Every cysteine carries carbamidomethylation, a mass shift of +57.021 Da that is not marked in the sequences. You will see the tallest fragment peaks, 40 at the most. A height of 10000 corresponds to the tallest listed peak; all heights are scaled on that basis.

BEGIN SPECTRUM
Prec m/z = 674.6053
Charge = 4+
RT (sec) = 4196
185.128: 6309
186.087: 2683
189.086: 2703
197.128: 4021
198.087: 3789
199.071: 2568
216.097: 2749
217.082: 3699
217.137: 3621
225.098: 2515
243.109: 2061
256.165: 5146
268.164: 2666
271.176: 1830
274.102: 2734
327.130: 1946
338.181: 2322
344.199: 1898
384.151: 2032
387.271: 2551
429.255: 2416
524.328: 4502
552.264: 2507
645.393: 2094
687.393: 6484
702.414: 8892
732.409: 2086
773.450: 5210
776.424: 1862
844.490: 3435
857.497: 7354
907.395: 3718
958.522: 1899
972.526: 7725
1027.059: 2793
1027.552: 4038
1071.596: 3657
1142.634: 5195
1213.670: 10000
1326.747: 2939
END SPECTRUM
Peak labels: 1213.670 is y11; 972.526 is y8; 857.497 is y7; 687.393 is y5; 1142.634 is y10; 524.328 is y4; 1027.552 is y19 2+ M+1; 198.087 is b3-H2O; 217.082 is internal SE; 1071.596 is y9; 1326.747 is y12; 1027.059 is y19 2+; 216.097 is b3; 274.102 is internal SEG; 189.086 is internal SE-CO; 186.087 is internal NA; 199.071 is internal SE-H2O; 387.271 is y3; 225.098 is internal SH; 429.255 is y7 2+; 338.181 is internal LSH; 732.409 is y13 2+; 243.109 is internal GNA; 384.151 is b5-H2O; 327.130 is b4-H2O; 344.199 is y5 2+
Rank 1: GASEGAGLGNAFLSHIAAVDGIYHLVR
Confidence: 90%
Next best: none
Modified residues: none
Elemental formula: C120H187N35O36
Monoisotopic mass: 2694.3878 Da
Precursor mass error: +1.6 ppm
Bond coverage: 12 of 26
From protein: Obg-like ATPase homolog (PHATRDRAFT_23371, B7GBB5)
Position in protein: 105-131
Species: Phaeodactylum tricornutum
Measured neutral mass: 2694.392 Da
Order taken from the database: G1-S3, E4-L8, G9-S14, G21-I22, L25-R27
Likely interfering peptide: ALALGADAVGVGKPYLWGLAAGGTAGVIK (4+), giving 185.128 is b2; 256.165 is b3; 645.393 is y7; 702.414 is y8; 773.450 is y9; 844.490 is y10

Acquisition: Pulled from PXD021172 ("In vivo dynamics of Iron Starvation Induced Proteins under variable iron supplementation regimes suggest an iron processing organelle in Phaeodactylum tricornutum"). The biological source of the sample is Phaeodactylum tricornutum. Experimental condition: material: cells. Digest: trypsin. The instrument was Q Exactive Plus.